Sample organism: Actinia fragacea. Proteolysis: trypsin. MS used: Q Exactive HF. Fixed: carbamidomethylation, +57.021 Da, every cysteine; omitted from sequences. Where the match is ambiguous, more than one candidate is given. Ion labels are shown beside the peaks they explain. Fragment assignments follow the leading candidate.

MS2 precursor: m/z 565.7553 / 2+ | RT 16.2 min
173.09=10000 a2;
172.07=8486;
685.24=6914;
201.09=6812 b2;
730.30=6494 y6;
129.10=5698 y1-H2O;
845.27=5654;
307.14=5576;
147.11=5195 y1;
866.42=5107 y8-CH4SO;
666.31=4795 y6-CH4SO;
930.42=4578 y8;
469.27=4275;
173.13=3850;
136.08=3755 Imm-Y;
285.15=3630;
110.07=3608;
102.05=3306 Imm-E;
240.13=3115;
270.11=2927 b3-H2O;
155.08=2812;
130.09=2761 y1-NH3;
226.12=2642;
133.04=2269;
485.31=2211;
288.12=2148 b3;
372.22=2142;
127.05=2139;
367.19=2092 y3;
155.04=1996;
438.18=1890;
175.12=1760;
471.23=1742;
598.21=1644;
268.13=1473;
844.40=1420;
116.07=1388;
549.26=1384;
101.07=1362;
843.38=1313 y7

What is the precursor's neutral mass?
Using (m/z − 1.00728) × 2, the mass is 1129.496 Da.

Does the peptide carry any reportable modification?
Yes, the peptide bears oxidation on M6.

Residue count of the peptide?
Length: 10 residues.

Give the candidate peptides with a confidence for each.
{"AESISM(ox)EGYK": "99%"}